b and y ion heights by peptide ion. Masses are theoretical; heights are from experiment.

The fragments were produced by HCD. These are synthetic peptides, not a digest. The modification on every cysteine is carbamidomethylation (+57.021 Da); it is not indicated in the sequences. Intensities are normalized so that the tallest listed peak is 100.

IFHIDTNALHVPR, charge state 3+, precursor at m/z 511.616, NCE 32
1135.622[7] (y(10))
1025.542[4] (b(9))
1022.538[22] (y(9))
912.457[16] (b(8))
907.511[8] (y(8))
841.420[7] (b(7))
806.463[6] (y(7))
727.377[3] (b(6))
710.378[7] (y(12)^2+)
692.420[9] (y(6))
636.844[45] (y(11)^2+)
626.330[4] (b(5))
621.383[21] (y(5))
581.804[3] (b(10)^2+)
568.315[43] (y(10)^2+)
511.773[34] (y(9)^2+)
508.299[100] (y(4))
456.732[2] (b(8)^2+)
454.259[16] (y(8)^2+)
421.214[4] (b(7)^2+)
403.735[4] (y(7)^2+)
398.219[37] (b(3))
371.240[41] (y(3))
346.714[4] (y(6)^2+)
311.195[9] (y(5)^2+)
272.172[43] (y(2))
261.160[5] (b(2))
254.653[45] (y(4)^2+)
175.119[10] (y(1))

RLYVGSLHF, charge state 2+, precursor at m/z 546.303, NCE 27
926.521[3] (b(8))
789.462[100] (b(7))
676.378[10] (b(6))
589.346[1] (b(5))
560.283[3] (y(5))
532.324[3] (b(4))
463.764[64] (b(8)^2+)
433.256[2] (b(3))
416.229[2] (y(3))
303.145[33] (y(2))
166.086[14] (y(1))

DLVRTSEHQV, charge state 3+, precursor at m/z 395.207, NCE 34
856.427[1] (y(7))
801.410[5] (b(7))
700.326[3] (y(6))
599.278[3] (y(5))
534.793[5] (y(9)^2+)
484.288[3] (b(4))
478.251[84] (y(8)^2+)
469.738[100] (b(8)^2+)
428.717[74] (y(7)^2+)
383.204[11] (y(3))
246.145[18] (y(2))
229.118[77] (b(2))
118.086[24] (y(1))